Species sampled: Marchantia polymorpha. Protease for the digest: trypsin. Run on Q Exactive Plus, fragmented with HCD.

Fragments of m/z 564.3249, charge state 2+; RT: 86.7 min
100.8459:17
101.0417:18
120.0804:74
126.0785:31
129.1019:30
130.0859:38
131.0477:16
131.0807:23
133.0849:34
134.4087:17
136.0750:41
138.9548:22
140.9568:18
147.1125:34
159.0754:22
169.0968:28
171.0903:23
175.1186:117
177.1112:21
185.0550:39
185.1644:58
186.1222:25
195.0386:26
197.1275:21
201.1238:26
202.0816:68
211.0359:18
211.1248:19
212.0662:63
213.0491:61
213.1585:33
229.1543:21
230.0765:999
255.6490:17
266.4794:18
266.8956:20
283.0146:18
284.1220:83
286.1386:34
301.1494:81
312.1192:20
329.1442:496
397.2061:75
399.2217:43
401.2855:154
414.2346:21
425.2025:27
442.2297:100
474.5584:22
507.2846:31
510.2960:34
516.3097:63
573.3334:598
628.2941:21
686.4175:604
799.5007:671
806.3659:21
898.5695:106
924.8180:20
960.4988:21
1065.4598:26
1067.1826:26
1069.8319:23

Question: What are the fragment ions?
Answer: 175.1186 is y1+ +R, 401.2855 is y3+ +LI, 516.3097 is y4+ +D, 573.3334 is y5+ +G, 686.4175 is y6+ +L, 799.5007 is y7+ +L, 898.5695 is y8+ +V, 230.0765 is b2+ +DN, 329.1442 is b3+ +V, 442.2297 is b4+ +L, 212.0662 is b2-H2O+, 213.0491 is b2-NH3+, 312.1192 is b3-NH3+, 425.2025 is b4-NH3+, 202.0816 is a2+, 301.1494 is a3+, 414.2346 is a4+, 185.1644 is internal VL-CO, 213.1585 is internal VL, 286.1386 is internal LGD, 399.2217 is internal LLGD

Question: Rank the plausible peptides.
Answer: DNVLLGDLIR (99%)

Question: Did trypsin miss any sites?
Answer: None present.

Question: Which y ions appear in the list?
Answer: y1, y3, y4, y5, y6, y7 and y8.

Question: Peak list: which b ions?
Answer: b2, b3 and b4.

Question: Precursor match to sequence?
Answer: The computed m/z is 564.3246; the error is therefore +0.6 ppm.